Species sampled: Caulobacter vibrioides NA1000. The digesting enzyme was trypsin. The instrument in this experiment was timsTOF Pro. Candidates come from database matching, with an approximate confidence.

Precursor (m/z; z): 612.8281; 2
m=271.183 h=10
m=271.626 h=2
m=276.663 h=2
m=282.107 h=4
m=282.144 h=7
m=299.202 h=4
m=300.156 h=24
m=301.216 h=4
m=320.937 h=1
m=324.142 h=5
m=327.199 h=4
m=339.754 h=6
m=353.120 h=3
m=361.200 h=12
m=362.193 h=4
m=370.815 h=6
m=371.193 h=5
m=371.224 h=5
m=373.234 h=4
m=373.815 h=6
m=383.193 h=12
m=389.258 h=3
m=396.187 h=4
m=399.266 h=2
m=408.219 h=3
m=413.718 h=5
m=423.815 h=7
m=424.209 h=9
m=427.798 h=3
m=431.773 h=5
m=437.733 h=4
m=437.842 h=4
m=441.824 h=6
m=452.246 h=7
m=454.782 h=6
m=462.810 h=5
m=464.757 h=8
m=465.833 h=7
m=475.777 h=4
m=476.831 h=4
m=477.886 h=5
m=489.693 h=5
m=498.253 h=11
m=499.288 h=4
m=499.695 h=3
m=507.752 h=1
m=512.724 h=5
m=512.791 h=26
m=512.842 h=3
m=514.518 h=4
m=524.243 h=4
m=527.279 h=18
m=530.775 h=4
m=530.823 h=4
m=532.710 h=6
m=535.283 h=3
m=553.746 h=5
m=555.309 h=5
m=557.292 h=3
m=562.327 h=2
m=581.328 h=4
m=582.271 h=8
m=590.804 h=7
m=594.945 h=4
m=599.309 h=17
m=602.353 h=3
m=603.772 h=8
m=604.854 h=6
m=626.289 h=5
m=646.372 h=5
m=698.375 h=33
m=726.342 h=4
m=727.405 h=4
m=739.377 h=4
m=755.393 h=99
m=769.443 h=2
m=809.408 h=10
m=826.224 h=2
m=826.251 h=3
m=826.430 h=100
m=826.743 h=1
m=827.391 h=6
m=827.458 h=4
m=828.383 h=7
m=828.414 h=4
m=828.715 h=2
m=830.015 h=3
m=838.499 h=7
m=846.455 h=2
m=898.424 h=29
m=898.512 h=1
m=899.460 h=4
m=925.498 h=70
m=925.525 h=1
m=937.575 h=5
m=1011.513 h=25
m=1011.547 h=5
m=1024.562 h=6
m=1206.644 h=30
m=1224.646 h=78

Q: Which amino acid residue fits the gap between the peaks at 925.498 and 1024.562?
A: Observed difference: 99.064. Matching residue: valine (V). Residue mass: 99.068.

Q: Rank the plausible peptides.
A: EAVVAGVTHWR (secure, 99%)

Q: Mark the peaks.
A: 361.200 = y2; 498.253 = y3; 599.309 = y4; 698.375 = y5; 755.393 = y6; 826.430 = y7; 413.718 = y7^2+; 925.498 = y8; 1024.562 = y9; 512.791 = y9^2+; 300.156 = b3; 527.279 = b6; 727.405 = b8; 582.271 = y4-NH3; 809.408 = y7-NH3; 282.144 = b3-H2O; 452.246 = b5-H2O; 846.455 = b9-H2O; 499.288 = a6; 1224.646 = prec; 327.199 = internal-VVAG
Probable second peptide in the scan: TILATTTDAYR, 2+, precursor 613.32. Ions: 524.243 = y4; 726.342 = y6; 827.391 = y7; 898.424 = y8; 1011.513 = y9